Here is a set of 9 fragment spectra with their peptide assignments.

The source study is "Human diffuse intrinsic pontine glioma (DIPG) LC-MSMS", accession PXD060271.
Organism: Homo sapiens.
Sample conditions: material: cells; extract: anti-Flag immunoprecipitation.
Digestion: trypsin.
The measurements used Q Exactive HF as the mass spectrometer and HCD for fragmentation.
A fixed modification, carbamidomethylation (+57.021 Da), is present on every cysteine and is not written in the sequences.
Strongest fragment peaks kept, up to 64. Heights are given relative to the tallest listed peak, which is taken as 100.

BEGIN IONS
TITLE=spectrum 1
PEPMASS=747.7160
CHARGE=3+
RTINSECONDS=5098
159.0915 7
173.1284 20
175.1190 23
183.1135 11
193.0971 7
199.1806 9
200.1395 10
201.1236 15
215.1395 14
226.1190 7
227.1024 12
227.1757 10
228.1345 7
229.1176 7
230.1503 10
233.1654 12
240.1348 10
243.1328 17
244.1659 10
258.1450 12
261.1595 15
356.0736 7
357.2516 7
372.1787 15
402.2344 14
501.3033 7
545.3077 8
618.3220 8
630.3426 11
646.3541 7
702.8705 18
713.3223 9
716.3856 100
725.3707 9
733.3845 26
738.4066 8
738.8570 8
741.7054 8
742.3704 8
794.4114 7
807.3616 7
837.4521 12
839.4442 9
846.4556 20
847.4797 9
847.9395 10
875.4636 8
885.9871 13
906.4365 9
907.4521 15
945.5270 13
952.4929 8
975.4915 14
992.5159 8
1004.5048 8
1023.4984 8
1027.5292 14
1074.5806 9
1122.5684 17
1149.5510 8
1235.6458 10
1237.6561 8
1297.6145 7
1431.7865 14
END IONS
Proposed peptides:
  EKFSQLAEAYEVLSDEVKR (0.99)
Formula: C99H157N25O34
Precursor mass error: -2.8 ppm
Matched intensity: 23%
Bonds covered: 9 of 18
Protein match: DnaJ homolog subfamily A member 3, mitochondrial (DNAJA3, Q96EY1)
Ions assigned:
175.1190: y1
230.1503: a2
240.1348: b2-H2O
258.1450: b2
646.3541: y5
733.3845: b6
741.7054: prec-H2O 3+
846.4556: y7
875.4636: y15 2+
945.5270: y8
992.5159: y17 2+
1004.5048: b9
1074.5806: y9
1149.5510: b10-H2O
1237.6561: y10

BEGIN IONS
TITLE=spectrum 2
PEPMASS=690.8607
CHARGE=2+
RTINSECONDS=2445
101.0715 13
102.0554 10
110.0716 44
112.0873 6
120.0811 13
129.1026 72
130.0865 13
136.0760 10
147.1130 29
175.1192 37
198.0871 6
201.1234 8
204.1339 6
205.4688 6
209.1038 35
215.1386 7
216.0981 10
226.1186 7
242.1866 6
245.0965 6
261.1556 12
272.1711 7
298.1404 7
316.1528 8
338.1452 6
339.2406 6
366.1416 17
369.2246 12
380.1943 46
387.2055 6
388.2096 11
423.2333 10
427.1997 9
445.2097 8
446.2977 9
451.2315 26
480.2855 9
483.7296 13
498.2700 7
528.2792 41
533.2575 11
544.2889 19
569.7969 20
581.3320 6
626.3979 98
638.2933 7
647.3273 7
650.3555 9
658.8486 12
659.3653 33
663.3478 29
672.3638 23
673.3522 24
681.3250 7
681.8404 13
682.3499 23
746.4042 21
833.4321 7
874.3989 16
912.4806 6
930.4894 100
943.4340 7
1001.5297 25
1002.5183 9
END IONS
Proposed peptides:
  IEHAPSPSSGGTLK (0.90)
Formula: C59H97N17O21
Precursor mass error: +1.7 ppm
Matched intensity: 42%
Bonds covered: 6 of 13
Protein match: Cyclin-dependent kinase 13 (CDK13, Q14004)
Ions assigned:
102.0554: imm(E)
110.0716: imm(H)
129.1026: y1-H2O
130.0865: y1-NH3
147.1130: y1
198.0871: int. GGT-H2O
215.1386: a2
216.0981: int. GGT
242.1866: y2-H2O
338.1452: int. EHA
380.1943: b3
423.2333: a4
451.2315: b4
569.7969: y12 2+
682.3499: prec-NH3 2+
746.4042: y8
833.4321: y9
912.4806: y10-H2O
930.4894: y10
1001.5297: y11

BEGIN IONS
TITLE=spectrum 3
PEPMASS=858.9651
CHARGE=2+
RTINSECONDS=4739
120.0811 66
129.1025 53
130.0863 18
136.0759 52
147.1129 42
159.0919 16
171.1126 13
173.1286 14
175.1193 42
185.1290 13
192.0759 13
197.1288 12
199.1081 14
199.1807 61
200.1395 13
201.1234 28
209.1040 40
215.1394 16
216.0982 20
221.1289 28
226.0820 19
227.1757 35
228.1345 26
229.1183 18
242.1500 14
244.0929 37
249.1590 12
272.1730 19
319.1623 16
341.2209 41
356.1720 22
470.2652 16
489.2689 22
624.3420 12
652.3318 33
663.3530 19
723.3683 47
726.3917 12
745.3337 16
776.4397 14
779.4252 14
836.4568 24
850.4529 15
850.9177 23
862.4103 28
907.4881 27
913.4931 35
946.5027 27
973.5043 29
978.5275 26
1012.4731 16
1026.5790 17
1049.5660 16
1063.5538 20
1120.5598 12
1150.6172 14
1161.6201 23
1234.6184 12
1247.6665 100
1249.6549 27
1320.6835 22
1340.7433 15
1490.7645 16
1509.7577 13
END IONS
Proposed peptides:
  TFQNSLIHLGLNTMK (0.90)
Formula: C76H125N21O22S
Precursor mass error: +7.4 ppm
Matched intensity: 21%
Bonds covered: 6 of 14
Protein match: ATPase family gene 2 protein homolog A (AFG2A, Q8NB90)
Ions assigned:
120.0811: imm(F)
129.1025: y1-H2O
130.0863: y1-NH3
147.1129: y1
221.1289: a2
663.3530: y6
726.3917: y13-NH3 2+
776.4397: y7
850.4529: prec-NH3 2+
913.4931: y8
1026.5790: y9
1340.7433: y12

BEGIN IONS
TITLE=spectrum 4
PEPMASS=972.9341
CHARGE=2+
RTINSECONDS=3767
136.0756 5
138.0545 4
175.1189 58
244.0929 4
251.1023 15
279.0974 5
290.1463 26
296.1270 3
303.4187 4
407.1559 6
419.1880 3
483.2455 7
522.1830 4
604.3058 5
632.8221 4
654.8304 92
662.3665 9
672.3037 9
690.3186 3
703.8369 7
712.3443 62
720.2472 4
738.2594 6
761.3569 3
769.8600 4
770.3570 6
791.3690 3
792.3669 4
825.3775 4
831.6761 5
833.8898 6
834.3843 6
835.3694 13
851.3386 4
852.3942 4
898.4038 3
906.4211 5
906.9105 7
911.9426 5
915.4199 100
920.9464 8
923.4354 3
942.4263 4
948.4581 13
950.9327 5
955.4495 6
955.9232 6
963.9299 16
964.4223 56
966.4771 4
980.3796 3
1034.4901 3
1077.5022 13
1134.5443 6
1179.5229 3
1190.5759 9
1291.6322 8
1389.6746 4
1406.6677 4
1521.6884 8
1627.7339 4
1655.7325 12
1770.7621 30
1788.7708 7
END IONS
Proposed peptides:
  DYQDDTLELYNREDR (0.99)
Formula: C81H121N23O33
Precursor mass error: +2.0 ppm
Matched intensity: 85%
Bonds covered: 12 of 14
Protein match: YLP motif-containing protein 1 (YLPM1, P49750)
Ions assigned:
136.0756: imm(Y)
175.1189: y1
244.0929: int. QD
251.1023: a2
279.0974: b2
290.1463: y2
407.1559: b3
419.1880: y3
483.2455: y7 2+
522.1830: b4
604.3058: y9 2+
654.8304: y10 2+
672.3037: y5-NH3
703.8369: y11-NH3 2+
712.3443: y11 2+
720.2472: b6-H2O
738.2594: b6
769.8600: y12 2+
770.3570: y12 2+ isotope
825.3775: y13-NH3 2+
833.8898: y13 2+
834.3843: y6-H2O
835.3694: y6-NH3
851.3386: b7
852.3942: y6
906.4211: y14-H2O 2+
906.9105: y14-NH3 2+
915.4199: y14 2+
948.4581: y7-NH3
963.9299: prec-H2O 2+
964.4223: prec-NH3 2+
980.3796: b8
1077.5022: y8-NH3
1190.5759: y9-NH3
1291.6322: y10-NH3
1406.6677: y11-NH3
1521.6884: y12-NH3
1627.7339: a13
1655.7325: b13
1770.7621: b14

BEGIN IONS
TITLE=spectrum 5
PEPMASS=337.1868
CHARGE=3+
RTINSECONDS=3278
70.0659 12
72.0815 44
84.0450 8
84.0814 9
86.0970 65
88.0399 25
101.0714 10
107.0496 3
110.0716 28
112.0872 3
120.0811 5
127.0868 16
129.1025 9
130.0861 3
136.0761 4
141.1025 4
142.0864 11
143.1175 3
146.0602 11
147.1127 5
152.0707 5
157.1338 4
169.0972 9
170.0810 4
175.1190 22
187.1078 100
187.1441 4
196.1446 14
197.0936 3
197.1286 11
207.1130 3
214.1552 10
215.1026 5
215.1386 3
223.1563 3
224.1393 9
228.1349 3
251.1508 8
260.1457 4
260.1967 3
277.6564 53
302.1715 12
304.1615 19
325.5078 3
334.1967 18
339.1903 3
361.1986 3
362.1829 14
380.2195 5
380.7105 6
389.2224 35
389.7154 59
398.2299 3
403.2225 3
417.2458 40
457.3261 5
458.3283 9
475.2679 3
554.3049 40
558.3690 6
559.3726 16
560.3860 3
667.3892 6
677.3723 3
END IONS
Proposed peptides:
  DVQLHLER (0.99)
Formula: C43H72N14O14
Precursor mass error: +3.3 ppm
Matched intensity: 69%
Bonds covered: 6 of 7
Protein match: Transcription initiation factor TFIID subunit 12 (TAF12, Q16514)
Ions assigned:
72.0815: imm(V)
84.0450: imm(E-H2O)
86.0970: imm(L/I)
88.0399: a1
101.0714: imm(Q)
110.0716: imm(H)
112.0872: imm(R-NH3)
175.1190: y1
187.1078: a2
197.0936: b2-H2O
215.1026: b2
223.1563: int. LH-CO
228.1349: int. VQ
251.1508: int. LH
277.6564: y4 2+
304.1615: y2
334.1967: y5 2+
389.2224: y6-H2O 2+
389.7154: y6-NH3 2+
398.2299: y6 2+
417.2458: y3
554.3049: y4
667.3892: y5

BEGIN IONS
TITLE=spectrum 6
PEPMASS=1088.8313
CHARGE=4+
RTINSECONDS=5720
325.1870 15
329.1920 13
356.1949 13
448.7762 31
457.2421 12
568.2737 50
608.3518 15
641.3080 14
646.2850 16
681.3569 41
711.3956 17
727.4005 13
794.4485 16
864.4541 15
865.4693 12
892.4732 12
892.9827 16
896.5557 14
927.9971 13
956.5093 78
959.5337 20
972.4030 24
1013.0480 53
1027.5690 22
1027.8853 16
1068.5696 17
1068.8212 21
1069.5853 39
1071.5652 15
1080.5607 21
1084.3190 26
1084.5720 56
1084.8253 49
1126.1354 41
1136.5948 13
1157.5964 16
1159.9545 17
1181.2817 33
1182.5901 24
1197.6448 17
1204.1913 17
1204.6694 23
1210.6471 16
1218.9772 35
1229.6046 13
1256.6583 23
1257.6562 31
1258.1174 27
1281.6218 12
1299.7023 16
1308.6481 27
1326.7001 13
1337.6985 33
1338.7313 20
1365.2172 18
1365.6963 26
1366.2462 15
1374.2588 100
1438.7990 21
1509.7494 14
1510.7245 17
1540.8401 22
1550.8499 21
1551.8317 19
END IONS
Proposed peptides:
  QTINQLLAEM[+15.9949]DGFKPNEGVIIIGATNFPEALDNALIRPGR (0.90)
Formula: C192H311N53O60S
Precursor mass error: +7.5 ppm
Matched intensity: 58%
Bonds covered: 16 of 39
Protein match: ATP-dependent zinc metalloprotease YME1L1 (YME1L1, Q96TA2)
Ions assigned:
325.1870: b3-H2O
329.1920: y3
356.1949: int. INQ
448.7762: y8 2+
457.2421: b4
568.2737: b5-NH3
681.3569: b6-NH3
711.3956: y13 2+
794.4485: b7-NH3
865.4693: b8-NH3
892.4732: y16 2+
892.9827: y16 2+ isotope
896.5557: y8
927.9971: y17 2+
956.5093: y18 2+
1013.0480: y19 2+
1069.5853: y20 2+
1084.3190: prec-H2O 4+
1084.5720: prec-NH3 4+
1084.8253: prec-NH3 4+ isotope
1126.1354: y21 2+
1157.5964: y32 3+
1181.2817: y33 3+
1204.1913: y23 2+
1218.9772: y34 3+
1256.6583: y35 3+
1326.7001: b25-H2O 2+
1374.2588: y26 2+
1550.8499: y14-H2O
1551.8317: y14-NH3

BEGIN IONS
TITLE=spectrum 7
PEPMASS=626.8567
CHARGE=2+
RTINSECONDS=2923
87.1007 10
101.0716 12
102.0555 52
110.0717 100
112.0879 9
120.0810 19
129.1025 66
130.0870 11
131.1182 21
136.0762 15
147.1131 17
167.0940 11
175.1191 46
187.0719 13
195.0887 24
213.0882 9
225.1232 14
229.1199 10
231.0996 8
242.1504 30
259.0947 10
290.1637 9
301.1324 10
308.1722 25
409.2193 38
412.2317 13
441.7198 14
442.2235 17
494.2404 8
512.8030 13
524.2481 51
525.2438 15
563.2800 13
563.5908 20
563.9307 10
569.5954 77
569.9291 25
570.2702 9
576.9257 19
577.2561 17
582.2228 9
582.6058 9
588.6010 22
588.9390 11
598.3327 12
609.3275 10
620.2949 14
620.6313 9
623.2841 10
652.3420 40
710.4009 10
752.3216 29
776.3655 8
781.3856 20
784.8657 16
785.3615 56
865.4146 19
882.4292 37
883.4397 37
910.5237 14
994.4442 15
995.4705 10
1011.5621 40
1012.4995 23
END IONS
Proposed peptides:
  LQTSLANLHQK (0.99)
Formula: C54H93N17O17
Precursor mass error: +4.2 ppm
Matched intensity: 22%
Bonds covered: 4 of 10
Protein match: eIF-2-alpha kinase GCN2 (EIF2AK4, Q9P2K8)
Ions assigned:
101.0716: imm(Q)
110.0717: imm(H)
129.1025: y1-H2O
130.0870: y1-NH3
147.1131: y1
225.1232: b2-NH3
242.1504: b2
412.2317: y3
710.4009: y6
1011.5621: y9

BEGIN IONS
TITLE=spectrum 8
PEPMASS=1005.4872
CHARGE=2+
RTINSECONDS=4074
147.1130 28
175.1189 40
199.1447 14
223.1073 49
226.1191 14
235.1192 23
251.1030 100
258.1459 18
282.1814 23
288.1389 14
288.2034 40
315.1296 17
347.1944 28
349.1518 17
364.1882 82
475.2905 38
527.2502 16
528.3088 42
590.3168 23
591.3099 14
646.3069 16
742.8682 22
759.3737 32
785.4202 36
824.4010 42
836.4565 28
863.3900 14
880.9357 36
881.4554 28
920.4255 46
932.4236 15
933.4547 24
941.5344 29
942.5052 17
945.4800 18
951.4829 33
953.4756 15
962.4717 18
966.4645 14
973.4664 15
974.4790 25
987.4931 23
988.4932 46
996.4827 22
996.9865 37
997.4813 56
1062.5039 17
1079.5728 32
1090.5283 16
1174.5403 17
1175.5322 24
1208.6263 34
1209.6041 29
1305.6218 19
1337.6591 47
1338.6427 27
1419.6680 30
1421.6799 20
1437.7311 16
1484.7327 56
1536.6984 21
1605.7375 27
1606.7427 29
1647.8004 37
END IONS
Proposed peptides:
  GLPHWNSQSSMPSTPDLR (0.90)
Formula: C86H132N26O28S
Precursor mass error: +8.6 ppm
Matched intensity: 23%
Bonds covered: 7 of 17
Protein match: FERM domain-containing protein 4A (FRMD4A, Q9P2Q2)
Ions assigned:
175.1189: y1
288.2034: y2
591.3099: b5
785.4202: y7
863.3900: y15-NH3 2+
920.4255: b8
996.4827: prec-H2O 2+
996.9865: prec-NH3 2+
997.4813: prec-NH3 2+ isotope
1090.5283: y10
1305.6218: y12
1419.6680: y13
1605.7375: y14
1606.7427: y14 isotope

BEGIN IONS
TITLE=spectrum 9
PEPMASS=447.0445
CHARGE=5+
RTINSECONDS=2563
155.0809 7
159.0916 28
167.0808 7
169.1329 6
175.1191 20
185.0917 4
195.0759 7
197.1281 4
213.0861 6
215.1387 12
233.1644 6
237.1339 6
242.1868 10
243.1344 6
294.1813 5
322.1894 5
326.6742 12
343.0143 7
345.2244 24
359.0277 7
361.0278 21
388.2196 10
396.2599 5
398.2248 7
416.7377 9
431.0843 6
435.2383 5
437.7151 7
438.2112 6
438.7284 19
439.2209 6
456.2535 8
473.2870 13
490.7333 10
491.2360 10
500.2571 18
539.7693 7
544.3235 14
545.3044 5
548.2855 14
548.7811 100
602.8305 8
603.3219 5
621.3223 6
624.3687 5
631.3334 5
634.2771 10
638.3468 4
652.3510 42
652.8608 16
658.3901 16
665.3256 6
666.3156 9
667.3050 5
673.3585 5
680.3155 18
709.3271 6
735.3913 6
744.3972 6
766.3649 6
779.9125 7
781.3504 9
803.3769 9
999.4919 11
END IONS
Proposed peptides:
  KREEEHKPVAVPSAEAQGLR (0.90)
Formula: C95H159N31O31
Precursor mass error: +1.9 ppm
Matched intensity: 23%
Bonds covered: 8 of 19
Protein match: Ubinuclein-1 (UBN1, Q9NPG3)
Ions assigned:
175.1191: y1
345.2244: y3
396.2599: int. KPVA
435.2383: b11 3+
456.2535: y4-NH3
473.2870: y4
544.3235: y5
602.8305: b10 2+
652.3510: b11 2+
673.3585: y6
735.3913: b13-H2O 2+
744.3972: y7
779.9125: b14 2+